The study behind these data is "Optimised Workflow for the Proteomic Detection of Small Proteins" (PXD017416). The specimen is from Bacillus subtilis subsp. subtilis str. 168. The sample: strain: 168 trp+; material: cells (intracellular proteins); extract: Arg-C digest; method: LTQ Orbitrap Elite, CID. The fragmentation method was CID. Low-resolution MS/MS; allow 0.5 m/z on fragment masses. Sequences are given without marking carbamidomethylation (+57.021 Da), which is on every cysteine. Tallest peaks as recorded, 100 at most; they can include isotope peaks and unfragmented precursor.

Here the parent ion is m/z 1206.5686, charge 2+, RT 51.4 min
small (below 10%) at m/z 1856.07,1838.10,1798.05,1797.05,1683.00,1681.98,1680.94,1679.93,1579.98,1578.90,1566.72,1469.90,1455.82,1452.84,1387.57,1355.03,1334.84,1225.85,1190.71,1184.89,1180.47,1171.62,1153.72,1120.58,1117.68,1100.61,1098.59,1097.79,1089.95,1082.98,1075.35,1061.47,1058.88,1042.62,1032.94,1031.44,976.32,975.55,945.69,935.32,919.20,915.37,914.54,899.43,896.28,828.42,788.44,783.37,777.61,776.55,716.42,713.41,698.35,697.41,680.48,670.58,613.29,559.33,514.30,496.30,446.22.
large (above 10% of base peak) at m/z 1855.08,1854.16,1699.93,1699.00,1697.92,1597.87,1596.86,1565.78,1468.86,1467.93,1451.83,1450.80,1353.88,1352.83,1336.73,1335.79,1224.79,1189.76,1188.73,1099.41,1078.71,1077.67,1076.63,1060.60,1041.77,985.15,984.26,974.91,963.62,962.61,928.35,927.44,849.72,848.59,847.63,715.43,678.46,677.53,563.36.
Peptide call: SENDIGVTEDQFDDAVNFLKR (0.99)
Modifications: none
Elemental formula: C103H158N28O39
Precursor mass error: -0.6 ppm
Intensity explained: 71%
Cleavages seen: 16 of 20
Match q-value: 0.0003
Protein match: Uncharacterized protein YjcQ (yjcQ, O31639)
Position in protein: 22-42
Taxon: Bacillus subtilis
Precursor neutral mass: 2411.123 Da
Cleavage: one end was not made by the enzyme
Stretches of unproven order: S1-E2, F18-R21
Peak assignments: 984.26 = y17++, 847.63 = y7, 962.61 = y8, 1352.83 = y11, 1699.00 = y14 13C, 1697.92 = y14, 1353.88 = y11 13C, 1854.16 = y16, 963.62 = y8 13C, 848.59 = y7 13C, 677.53 = y5, 1468.86 = y12 13C, 1467.93 = y12, 1335.79 = y11-NH3 or b12, 1188.73 = b11, 927.44 = b9-H2O or y16++, 1450.80 = b13 or y12-NH3, 1855.08 = y16 13C, 1189.76 = b11 13C, 1077.67 = y9, 1596.86 = y13, 1565.78 = b14, 1597.87 = y13 13C, 1224.79 = y10, 1041.77 = y18++, 1078.71 = y9 13C, 678.46 = y5 13C, 563.36 = y4, 1060.60 = b10, 715.43 = b7, 446.22 = b4, 1171.62 = b11-NH3, 1798.05 = y15 13C, 1098.59 = y19++, 1334.84 = y11-H2O, 697.41 = b7-H2O, 1225.85 = y10 13C, 1061.47 = b10 13C, 1797.05 = y15, 1680.94 = y14-NH3, 1566.72 = b14 13C, 1681.98 = y14-NH3 13C, 1679.93 = y14-H2O, 776.55 = y6, 788.44 = a8, 559.33 = b5, 1578.90 = y13-H2O, 716.42 = b7 13C